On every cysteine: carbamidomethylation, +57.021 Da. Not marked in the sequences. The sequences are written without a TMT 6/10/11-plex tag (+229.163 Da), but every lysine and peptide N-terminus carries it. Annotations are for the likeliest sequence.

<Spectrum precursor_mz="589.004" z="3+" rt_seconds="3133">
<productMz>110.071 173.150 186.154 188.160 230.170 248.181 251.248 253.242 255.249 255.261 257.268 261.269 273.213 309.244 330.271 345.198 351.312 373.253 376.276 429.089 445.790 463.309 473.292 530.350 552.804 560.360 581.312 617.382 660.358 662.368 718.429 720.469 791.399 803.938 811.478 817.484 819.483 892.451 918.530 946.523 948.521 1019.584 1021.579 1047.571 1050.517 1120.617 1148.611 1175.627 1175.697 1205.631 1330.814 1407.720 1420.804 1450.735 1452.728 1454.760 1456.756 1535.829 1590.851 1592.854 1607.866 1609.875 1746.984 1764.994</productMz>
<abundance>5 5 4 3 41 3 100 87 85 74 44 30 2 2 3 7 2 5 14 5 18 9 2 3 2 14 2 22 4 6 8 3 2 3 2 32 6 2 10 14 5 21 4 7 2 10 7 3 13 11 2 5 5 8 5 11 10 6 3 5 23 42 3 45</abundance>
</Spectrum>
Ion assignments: 230.170: tag ion; 345.198: b1; 376.276: y1; 463.309: y2; 560.360: y3; 617.382: y4; 718.429: y5; 817.484: b3; 819.483: y6; 918.530: a4; 946.523: b4; 948.521: y7; 1019.584: a5; 1047.571: b5; 1120.617: a6; 1148.611: b6; 1205.631: b7; 1420.804: y9; 1764.994: precursor
Interpretation: DKDETTGPSK, 0.99
Modifications: only the fixed ones
Molecular formula: C67[13C]12H132N15[15N]3O26
Calculated monoisotopic mass: 1763.9874 Da
Share of listed intensity explained: 31%
From protein: Scinderin like b (A0A3Q2DR80)
Position in protein: 326-335
Precursor neutral mass: 1763.990 Da
Residues the ladder does not order: K2-D3

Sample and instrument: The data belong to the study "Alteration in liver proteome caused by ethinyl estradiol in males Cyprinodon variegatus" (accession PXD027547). Origin (species): Cyprinodon variegatus. Recorded for this sample: run type: fraction series; material: liver; sex: male; TMT mix: 5 ethinyl estradiol 100 ng/L pools and 5 solvent control (DMSO) pools; time: 7 days exposure. For digestion, trypsin was used. These spectra were measured on LTQ Orbitrap Elite.